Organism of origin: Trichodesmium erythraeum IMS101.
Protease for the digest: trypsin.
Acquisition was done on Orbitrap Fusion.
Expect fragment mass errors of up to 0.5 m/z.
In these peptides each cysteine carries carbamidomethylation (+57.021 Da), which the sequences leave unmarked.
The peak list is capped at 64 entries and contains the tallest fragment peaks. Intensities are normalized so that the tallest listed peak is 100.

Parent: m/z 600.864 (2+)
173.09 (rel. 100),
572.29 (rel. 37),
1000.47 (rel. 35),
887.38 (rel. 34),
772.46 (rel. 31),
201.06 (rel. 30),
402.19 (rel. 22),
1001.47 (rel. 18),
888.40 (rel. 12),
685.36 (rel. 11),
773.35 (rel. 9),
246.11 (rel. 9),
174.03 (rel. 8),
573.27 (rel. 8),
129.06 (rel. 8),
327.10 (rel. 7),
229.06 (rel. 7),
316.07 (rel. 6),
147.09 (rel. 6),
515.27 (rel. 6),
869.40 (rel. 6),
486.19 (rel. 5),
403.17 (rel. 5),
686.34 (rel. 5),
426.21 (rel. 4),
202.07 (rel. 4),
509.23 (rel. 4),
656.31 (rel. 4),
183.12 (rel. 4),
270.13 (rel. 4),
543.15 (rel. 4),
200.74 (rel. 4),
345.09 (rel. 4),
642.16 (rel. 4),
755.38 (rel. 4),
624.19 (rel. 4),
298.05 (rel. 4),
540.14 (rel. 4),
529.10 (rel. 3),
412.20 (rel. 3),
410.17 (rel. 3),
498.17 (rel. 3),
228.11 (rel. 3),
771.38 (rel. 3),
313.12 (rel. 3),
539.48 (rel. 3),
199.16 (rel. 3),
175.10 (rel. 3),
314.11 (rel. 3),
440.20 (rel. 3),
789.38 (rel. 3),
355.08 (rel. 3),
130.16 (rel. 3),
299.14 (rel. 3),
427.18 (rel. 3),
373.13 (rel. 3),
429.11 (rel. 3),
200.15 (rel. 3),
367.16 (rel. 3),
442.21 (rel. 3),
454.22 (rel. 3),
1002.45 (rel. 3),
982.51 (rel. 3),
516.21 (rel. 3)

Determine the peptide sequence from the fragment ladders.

The neutral mass is 1199.713 Da for the 2+ precursor at m/z 600.864.

y series, read from the C-terminus, beginning at water plus a proton (19.018):
y1 147.09: +128.07 = K/Q
y2 246.11: +99.02 = V
y3 345.09: +98.98 = V
y4 402.19: +57.10 = G
y5 515.27: +113.08 = L/I
y6 572.29: +57.02 = G
y7 685.36: +113.07 = L/I
y8 772.46: +87.10 = S
y9 887.38: +114.92 = D
y10 1000.47: +113.09 = L/I
The whole peptide (MH+) lies 200.25 above the last y ion, matching a gap that could be A + E, or L/I + S, or T + V

b series, reading in from the N-terminus, initial value a proton (1.007):
b2 201.06: +200.05 = a gap that could be A + E, or L/I + S, or T + V
b4 429.11: +228.05 = a gap that could be D + L/I, or E + V, or M + P, or N + N
b5 516.21: +87.10 = S
b7 686.34: +170.13 = a gap that could be A + V, or G + L/I

The steps fix <gap 200.05>LDSLGLGVV(K/Q), where a mass stands for residues that they leave open. L is written for L/I.

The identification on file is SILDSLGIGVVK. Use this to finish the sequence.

- SI: calculated 200.116, observed 200.05
Whole peptide: calculated 1199.713 Da, measured 1199.713.

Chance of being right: 0.99
Peak assignments:
173.09: a_2
572.29: y_6
1000.47: y_10
887.38: y_9
772.46: y_8
201.06: b_2
402.19: y_4
1001.47: y_10 13C
888.40: y_9 13C
685.36: y_7
773.35: y_8 13C
246.11: y_2
573.27: y_6 13C
129.06: y_1-H2O
229.06: y_2-NH3
147.09: y_1
515.27: y_5
869.40: y_9-H2O
403.17: y_4 13C
686.34: b_7
183.12: b_2-H2O
345.09: y_3
755.38: y_8-NH3
228.11: y_2-H2O
771.38: a_8
429.11: b_4
982.51: y_10-H2O
516.21: b_5